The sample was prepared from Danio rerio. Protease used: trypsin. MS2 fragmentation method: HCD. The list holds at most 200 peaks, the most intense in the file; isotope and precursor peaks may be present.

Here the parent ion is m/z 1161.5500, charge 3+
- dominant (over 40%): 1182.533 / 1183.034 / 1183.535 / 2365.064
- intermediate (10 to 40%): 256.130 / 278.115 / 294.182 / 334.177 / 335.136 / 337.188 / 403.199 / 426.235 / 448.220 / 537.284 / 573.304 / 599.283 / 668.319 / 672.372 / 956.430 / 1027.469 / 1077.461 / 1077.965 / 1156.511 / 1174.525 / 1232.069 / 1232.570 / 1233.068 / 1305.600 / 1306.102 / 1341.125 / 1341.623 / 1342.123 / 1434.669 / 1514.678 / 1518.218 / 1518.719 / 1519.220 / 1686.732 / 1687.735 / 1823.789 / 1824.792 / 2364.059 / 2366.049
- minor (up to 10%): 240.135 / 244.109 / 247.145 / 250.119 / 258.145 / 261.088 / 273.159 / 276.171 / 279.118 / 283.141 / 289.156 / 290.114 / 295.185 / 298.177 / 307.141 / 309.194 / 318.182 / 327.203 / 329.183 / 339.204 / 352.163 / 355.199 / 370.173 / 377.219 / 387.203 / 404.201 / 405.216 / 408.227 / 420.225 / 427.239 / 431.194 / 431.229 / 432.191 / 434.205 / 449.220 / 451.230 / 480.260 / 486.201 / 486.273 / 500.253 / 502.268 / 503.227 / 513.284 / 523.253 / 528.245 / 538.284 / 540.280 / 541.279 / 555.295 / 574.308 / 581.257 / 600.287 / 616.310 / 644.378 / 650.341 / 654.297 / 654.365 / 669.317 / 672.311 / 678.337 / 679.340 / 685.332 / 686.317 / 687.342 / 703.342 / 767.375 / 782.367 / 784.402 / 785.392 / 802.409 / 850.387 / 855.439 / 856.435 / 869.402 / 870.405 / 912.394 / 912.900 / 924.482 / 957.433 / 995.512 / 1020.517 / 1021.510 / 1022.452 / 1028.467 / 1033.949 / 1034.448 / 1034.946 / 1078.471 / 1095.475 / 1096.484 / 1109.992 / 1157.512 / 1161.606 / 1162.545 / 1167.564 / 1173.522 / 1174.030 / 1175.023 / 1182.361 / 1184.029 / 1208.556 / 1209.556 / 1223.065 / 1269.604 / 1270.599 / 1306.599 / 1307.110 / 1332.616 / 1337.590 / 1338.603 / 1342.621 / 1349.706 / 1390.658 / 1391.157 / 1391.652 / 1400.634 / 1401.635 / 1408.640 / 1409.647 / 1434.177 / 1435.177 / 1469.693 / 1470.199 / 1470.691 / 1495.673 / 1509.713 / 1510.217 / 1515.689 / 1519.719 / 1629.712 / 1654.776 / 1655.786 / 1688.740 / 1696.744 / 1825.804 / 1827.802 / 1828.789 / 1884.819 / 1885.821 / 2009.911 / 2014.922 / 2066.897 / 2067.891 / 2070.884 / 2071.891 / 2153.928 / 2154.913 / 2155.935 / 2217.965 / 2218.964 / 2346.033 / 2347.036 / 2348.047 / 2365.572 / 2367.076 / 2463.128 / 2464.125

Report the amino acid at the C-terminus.
Lysine, written K.

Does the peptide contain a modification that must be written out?
No modifications to list.

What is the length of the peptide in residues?
32 residues in total.

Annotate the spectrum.
294.182: y2
480.260: y3
537.284: y4
668.319: y5
782.367: y6
869.402: y7
956.430: y8
1027.469: y9
1156.511: y10
1269.604: y11
1400.634: y12
1514.678: y13
1629.712: y14
1686.732: y15
1823.789: y16
912.394: y16 2+
2066.897: y18
1033.949: y18 2+
2153.928: y19
1077.461: y19 2+
2364.059: y21
1182.533: y21 2+
2463.128: y22
1232.069: y22 2+
1305.600: y23 2+
1341.125: y24 2+
1390.658: y25 2+
1434.177: y26 2+
1469.693: y27 2+
1518.218: y28 2+
334.177: b3
448.220: b4
616.310: b6
703.342: b7
802.409: b8
1020.517: b10
276.171: y2-H2O
2346.033: y21-H2O
1173.522: y21-H2O 2+
1223.065: y22-H2O 2+
1332.616: y24-NH3 2+
1509.713: y28-NH3 2+
431.194: b4-NH3
528.245: b5-NH3
599.283: b6-NH3
685.332: b7-H2O
686.317: b7-NH3
784.402: b8-H2O
785.392: b8-NH3
855.439: b9-H2O
420.225: a4
240.135: internal-ASV-H2O
244.109: internal-GW
247.145: internal-FV
250.119: internal-YN-CO
256.130: internal-PAS
258.145: internal-ASV
278.115: internal-YN
283.141: internal-NPA
298.177: internal-PIS
318.182: internal-VAF
329.183: internal-ASVA
335.136: internal-GYN
355.199: internal-PASV
370.173: internal-NPAS
405.216: internal-SVAF
426.235: internal-PASVA
432.191: internal-GYNP
541.279: internal-PISGW
573.304: internal-PASVAF
678.337: internal-PISGWH
279.118: internal-YN M+1
295.185: y2 M+1
427.239: internal-PASVA M+1
449.220: b4 M+1
538.284: y4 M+1
574.308: internal-PASVAF M+1
600.287: b6-NH3 M+1
669.317: y5 M+1
679.340: internal-PISGWH M+1
870.405: y7 M+1
912.900: y16 2+ M+1
957.433: y8 M+1
1028.467: y9 M+1
1077.965: y19 2+ M+1
1078.471: y19 2+ M+2
1157.512: y10 M+1
1174.030: y21-H2O 2+ M+1
1174.525: y21-H2O 2+ M+2
1175.023: y21-H2O 2+ M+3
1183.034: y21 2+ M+1
1183.535: y21 2+ M+2
1184.029: y21 2+ M+3
1232.570: y22 2+ M+1
1233.068: y22 2+ M+2
1270.599: y11 M+1
1306.102: y23 2+ M+1
1306.599: y23 2+ M+2
1307.110: y23 2+ M+3
1341.623: y24 2+ M+1
1342.123: y24 2+ M+2
1342.621: y24 2+ M+3
1391.157: y25 2+ M+1
1391.652: y25 2+ M+2
1401.635: y12 M+1
1434.669: y26 2+ M+1
1435.177: y26 2+ M+2
1470.199: y27 2+ M+1
1470.691: y27 2+ M+2
1510.217: y28-NH3 2+ M+1
1515.689: y13 M+1
1518.719: y28 2+ M+1
1519.220: y28 2+ M+2
1519.719: y28 2+ M+3
1687.735: y15 M+1
1688.740: y15 M+2
1824.792: y16 M+1
1825.804: y16 M+2
2067.891: y18 M+1
2347.036: y21-H2O M+1
2348.047: y21-H2O M+2
2365.064: y21 M+1
2366.049: y21 M+2
2464.125: y22 M+1

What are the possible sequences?
IGYNPASVAFVPISGWHGDNMLEASSNMGWFK (almost certain)

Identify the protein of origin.
Elongation factor 1-alpha (eef1a, Q92005), residues 181 to 212.

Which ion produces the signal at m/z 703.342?
What appears at m/z 703.342 is b7, namely the first 7 residues (IGYNPAS), charge 1+.

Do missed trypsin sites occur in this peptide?
Count: 0.

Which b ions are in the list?
b3, b4, b6, b7, b8 and b10.